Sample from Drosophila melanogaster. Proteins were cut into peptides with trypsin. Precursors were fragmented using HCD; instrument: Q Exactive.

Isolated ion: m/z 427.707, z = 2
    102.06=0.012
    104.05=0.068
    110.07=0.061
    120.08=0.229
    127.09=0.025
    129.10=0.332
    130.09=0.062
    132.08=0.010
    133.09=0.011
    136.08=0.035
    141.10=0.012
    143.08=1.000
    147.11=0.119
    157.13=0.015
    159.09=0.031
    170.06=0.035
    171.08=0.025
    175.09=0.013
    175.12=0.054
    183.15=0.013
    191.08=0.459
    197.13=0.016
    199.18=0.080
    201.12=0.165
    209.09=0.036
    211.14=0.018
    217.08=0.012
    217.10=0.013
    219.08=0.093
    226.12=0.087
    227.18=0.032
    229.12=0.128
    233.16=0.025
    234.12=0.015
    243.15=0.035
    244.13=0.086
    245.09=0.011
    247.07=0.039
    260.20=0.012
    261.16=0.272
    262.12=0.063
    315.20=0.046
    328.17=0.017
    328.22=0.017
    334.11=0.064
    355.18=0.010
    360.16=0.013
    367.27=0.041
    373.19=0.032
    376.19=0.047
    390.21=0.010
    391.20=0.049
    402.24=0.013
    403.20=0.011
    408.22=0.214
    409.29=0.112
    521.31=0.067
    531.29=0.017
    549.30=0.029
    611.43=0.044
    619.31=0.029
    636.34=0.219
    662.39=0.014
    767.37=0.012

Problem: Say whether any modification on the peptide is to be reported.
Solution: No modification to report.

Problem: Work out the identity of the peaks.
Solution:
104.05,immonium M
120.08,immonium F
129.10,y1-H2O
130.09,y1-NH3
147.11,y1
191.08,a2
201.12,internal DI-CO
219.08,b2
229.12,internal DI
234.12,internal FN-CO
243.15,y2-H2O
244.13,y2-NH3
247.07,internal MD
261.16,y2
262.12,internal FN
334.11,b3
360.16,internal MDI
376.19,internal DIF
390.21,y3-H2O
391.20,y3-NH3
408.22,y3
521.31,y4
619.31,y5-NH3
636.34,y5
767.37,y6

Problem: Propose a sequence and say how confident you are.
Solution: {"SMDIFNK": "99%"}

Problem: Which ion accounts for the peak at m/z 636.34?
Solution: Peak m/z 636.34 -> y5: the last 5 residues (DIFNK), charge 1+.